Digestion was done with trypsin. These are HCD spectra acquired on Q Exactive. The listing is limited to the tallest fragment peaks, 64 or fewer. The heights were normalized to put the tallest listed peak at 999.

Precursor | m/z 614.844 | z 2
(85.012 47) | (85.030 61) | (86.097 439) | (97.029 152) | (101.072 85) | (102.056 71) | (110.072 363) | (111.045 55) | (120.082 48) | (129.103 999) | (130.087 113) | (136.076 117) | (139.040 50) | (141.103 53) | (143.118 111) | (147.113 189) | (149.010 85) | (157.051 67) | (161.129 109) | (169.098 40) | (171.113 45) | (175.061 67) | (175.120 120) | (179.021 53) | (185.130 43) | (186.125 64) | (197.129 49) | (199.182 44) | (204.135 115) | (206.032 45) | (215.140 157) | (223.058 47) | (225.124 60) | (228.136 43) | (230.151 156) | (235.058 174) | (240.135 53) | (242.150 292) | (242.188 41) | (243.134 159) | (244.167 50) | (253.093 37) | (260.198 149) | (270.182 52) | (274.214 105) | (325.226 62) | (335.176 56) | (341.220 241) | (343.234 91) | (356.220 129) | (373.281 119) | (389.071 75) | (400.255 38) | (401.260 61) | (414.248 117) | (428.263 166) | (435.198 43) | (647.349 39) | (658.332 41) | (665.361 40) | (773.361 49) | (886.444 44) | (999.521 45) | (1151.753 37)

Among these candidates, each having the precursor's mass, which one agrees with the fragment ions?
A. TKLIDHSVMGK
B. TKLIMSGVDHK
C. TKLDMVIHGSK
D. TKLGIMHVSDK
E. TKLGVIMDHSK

Candidate A: TKLIDHSVMGK. b and y ions matched to peaks: 9 for A, 6 for B, 5 for C, 6 for D and 6 for E.

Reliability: 99%
Peak assignments: 147.113 = y1, 204.135 = y2, 335.176 = y3, 658.332 = y6, 773.361 = y7, 886.444 = y8, 999.521 = y9, 230.151 = b2, 343.234 = b3, 129.103 = y1-18, 130.087 = y1-17, 186.125 = y2-18, 325.226 = b3-18, 86.097 = immonium L/I, 110.072 = immonium H